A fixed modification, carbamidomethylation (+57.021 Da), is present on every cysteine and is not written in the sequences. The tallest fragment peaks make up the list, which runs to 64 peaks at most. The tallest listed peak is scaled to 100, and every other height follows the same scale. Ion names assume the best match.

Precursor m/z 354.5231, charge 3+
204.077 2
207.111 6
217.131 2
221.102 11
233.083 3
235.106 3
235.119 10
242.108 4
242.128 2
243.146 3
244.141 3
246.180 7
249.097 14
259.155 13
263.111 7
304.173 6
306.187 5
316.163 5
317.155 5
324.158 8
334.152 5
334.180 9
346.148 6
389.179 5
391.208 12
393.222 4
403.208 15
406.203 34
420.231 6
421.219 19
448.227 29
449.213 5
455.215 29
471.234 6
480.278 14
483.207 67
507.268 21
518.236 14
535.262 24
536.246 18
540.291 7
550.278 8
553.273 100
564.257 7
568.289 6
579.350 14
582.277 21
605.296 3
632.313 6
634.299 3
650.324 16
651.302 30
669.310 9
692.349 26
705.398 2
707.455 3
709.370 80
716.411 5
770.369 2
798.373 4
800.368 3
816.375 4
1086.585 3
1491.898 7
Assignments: 246.18: y2 +VK | 480.28: y4 +SF | 579.35: y5 +V | 716.41: y6 +H | 249.10: b2 +(pyro)-EH | 346.15: b3 +P | 483.21: b4 +H | 242.11: b4^2 | 582.28: b5 +V | 669.31: b6 +S | 816.38: b7 +F | 564.26: b5-H2O | 651.30: b6-H2O | 798.37: b7-H2O | 449.21: b8-H2O^2 | 221.10: a2 | 455.22: a4 | 421.22: int PHVS | 471.23: int HVSF | 568.29: int PHVSF
Match: (pyro)-EHPHVSFVK
How sure: 70%
Observed mass: 1060.547 Da

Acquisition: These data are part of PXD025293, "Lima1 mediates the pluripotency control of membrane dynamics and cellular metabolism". The biological source of the sample is Mus musculus. Experimental condition: treatment: proximity-dependent biotinylation of Lima1 interactors; extract: anti-biotin antibody enrichment of biotinylated peptides. Peptides were generated by digestion with trypsin. Run on timsTOF Pro. Multiply charged fragments may be listed at their singly charged m/z, since the data were charge-deconvoluted.